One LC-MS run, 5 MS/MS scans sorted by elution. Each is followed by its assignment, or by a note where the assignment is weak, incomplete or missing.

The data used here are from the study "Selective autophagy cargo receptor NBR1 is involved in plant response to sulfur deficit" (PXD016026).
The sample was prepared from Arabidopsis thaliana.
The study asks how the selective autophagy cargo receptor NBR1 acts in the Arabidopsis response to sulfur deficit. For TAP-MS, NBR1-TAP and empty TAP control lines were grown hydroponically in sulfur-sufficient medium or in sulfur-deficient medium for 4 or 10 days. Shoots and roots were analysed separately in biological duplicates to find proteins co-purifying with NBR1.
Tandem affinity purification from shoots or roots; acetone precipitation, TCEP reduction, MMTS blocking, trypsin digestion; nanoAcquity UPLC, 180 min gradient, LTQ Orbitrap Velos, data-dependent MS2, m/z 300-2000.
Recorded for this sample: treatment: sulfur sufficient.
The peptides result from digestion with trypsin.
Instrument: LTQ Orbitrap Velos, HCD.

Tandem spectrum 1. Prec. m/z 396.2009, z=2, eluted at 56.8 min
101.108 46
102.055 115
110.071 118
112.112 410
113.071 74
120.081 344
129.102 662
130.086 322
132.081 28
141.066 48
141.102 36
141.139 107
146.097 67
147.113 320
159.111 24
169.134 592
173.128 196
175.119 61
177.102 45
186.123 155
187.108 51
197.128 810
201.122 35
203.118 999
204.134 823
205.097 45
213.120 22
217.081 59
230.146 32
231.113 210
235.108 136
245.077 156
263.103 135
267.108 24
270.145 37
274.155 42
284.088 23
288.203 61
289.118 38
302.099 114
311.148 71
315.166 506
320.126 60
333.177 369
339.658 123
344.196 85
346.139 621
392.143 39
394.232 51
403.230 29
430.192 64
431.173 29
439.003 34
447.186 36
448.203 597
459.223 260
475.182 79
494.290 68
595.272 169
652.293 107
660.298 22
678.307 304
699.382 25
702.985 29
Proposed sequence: (+26)-LGFDEGK
Match probability: 0.75
Assigned peaks: 147.113 y1, 204.134 y2, 333.177 y3, 448.203 y4, 595.272 y5, 652.293 y6, 197.128 b2, 344.196 b3, 459.223 b4, 129.102 y1-H2O, 130.086 y1-NH3, 186.123 y2-H2O, 187.108 y2-NH3, 315.166 y3-H2O, 430.192 y4-H2O, 431.173 y4-NH3, 112.112 a1, 169.134 a2, 177.102 int(GF-CO), 205.097 int(GF), 217.081 int(DE-CO), 235.108 int(FD-CO), 245.077 int(DE), 263.103 int(FD), 284.088 int(DEG-H2O), 302.099 int(DEG), 320.126 int(GFD), 392.143 int(FDE), 101.108 Imm-K, 102.055 Imm-E, 120.081 Imm-F

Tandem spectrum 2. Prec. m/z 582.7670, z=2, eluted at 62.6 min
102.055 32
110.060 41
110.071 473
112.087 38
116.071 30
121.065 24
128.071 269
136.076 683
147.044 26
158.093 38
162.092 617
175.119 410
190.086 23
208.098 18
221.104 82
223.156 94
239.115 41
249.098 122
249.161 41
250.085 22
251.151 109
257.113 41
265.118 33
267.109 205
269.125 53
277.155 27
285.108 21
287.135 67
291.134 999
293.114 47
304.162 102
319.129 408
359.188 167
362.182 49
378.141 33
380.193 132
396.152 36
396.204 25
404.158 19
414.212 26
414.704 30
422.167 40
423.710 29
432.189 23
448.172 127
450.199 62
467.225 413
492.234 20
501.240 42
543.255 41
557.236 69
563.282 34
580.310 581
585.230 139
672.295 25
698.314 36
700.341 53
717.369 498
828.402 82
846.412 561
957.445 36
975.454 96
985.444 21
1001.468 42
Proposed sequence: (+26)-YEEHLYER
Match probability: 0.90
Modifications: an acetaldehyde adduct on the N-terminus; Explained intensity: 90%; Protein: Glutathione S-transferase class-mu 26 kDa isozyme (P08515); Residues whose order the peaks leave open: none
Assigned peaks: 175.119 y1, 304.162 y2, 467.225 y3, 580.310 y4, 717.369 y5, 359.188 y5++, 846.412 y6, 423.710 y6++, 975.454 y7, 190.086 b1, 319.129 b2, 448.172 b3, 585.230 b4, 698.314 b5, 158.093 y1-NH3, 287.135 y2-NH3, 450.199 y3-NH3, 563.282 y4-NH3, 700.341 y5-NH3, 828.402 y6-H2O, 414.704 y6-H2O++, 957.445 y7-H2O, 162.092 a1, 291.134 a2, 557.236 a4, 223.156 int(HL-CO), 239.115 int(EH-CO), 249.098 int(EH-H2O), 249.161 int(LY-CO), 251.151 int(HL), 265.118 int(YE-CO), 267.109 int(EH), 277.155 int(LY), 293.114 int(YE), 362.182 int(EHL-H2O), 378.141 int(EEH-H2O), 380.193 int(EHL), 396.152 int(EEH), 414.212 int(HLY), 543.255 int(EHLY), 102.055 Imm-E, 110.071 Imm-H, 112.087 Imm-R-NH3, 136.076 Imm-Y

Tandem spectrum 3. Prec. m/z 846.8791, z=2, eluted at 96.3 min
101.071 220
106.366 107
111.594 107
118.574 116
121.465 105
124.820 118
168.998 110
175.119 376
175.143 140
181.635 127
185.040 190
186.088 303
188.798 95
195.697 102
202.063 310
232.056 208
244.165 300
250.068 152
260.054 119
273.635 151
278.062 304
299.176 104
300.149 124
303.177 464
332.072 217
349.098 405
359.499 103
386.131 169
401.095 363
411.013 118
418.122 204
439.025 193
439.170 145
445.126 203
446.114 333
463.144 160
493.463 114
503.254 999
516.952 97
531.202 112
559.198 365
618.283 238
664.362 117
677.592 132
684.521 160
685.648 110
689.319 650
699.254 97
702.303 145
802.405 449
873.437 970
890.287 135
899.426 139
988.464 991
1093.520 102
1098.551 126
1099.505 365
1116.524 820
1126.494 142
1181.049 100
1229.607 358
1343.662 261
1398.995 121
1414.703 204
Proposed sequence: QC(mmts)ANLQN(deam)AIADAEQR as its M+1 isotope
Match probability: 0.90
Modifications: methylthio (MMTS) blocking on C2 and deamidation on N7; Chemical formula: C66H110N22O26S2; Explained intensity: 63%; Protein: Keratin, type II cytoskeletal 5 (KRT5, P13647); Residues whose order the peaks leave open: Q1-C2, A12-E13
Assigned peaks: 175.119 y1, 303.177 y2, 503.254 y4, 618.283 y5, 689.319 y6, 802.405 y7, 873.437 y8, 988.464 y9, 1116.524 y10, 1229.607 y11, 1343.662 y12, 1414.703 y13, 278.062 b2, 349.098 b3, 463.144 b4, 1099.505 y10-NH3, 260.054 b2-H2O, 332.072 b3-NH3, 445.126 b4-H2O, 446.114 b4-NH3, 559.198 b5-NH3, 101.071 a1, 250.068 a2, 186.088 int(AN)

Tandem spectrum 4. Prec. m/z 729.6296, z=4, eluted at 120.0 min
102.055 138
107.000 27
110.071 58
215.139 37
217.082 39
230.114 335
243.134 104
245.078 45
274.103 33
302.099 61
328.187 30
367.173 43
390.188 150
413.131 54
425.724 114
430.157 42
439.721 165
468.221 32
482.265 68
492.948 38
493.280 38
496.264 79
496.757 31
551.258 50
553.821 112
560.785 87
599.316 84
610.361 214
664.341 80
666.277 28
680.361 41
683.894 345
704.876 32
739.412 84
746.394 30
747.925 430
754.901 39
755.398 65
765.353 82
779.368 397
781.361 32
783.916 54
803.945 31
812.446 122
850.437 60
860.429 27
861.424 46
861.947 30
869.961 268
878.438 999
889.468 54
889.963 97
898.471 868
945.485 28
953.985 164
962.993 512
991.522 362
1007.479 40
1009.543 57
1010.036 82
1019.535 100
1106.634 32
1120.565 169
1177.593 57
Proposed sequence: unassigned

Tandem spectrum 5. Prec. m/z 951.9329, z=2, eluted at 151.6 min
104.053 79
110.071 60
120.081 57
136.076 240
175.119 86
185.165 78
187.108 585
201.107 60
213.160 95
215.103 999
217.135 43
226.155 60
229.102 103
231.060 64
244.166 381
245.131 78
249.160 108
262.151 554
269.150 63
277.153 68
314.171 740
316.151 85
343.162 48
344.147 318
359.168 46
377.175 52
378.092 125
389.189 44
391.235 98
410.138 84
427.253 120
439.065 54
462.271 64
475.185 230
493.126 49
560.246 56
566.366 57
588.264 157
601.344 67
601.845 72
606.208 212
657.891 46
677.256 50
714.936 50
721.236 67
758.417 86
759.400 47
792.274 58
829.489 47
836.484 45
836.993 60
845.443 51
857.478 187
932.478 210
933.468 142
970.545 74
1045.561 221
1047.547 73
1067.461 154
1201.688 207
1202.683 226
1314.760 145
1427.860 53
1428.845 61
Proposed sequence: DVVLYMDPMC(mmts)LDAFPK
Match probability: 0.90
Modifications: methylthio (MMTS) blocking on C10; Chemical formula: C85H131N17O24S4; Explained intensity: 42%; Protein: Glutathione S-transferase class-mu 26 kDa isozyme (P08515); Residues whose order the peaks leave open: D1-V2, Y5-D12, P15-K16
Assigned peaks: 244.166 y2, 391.235 y3, 462.271 y4, 215.103 b2, 314.171 b3, 427.253 b4, 226.155 y2-H2O, 187.108 a2, 410.138 int(YMD), 493.126 int(DPMC(mmts)), 606.208 int(PMC(mmts)LD), 104.053 Imm-M, 120.081 Imm-F, 136.076 Imm-Y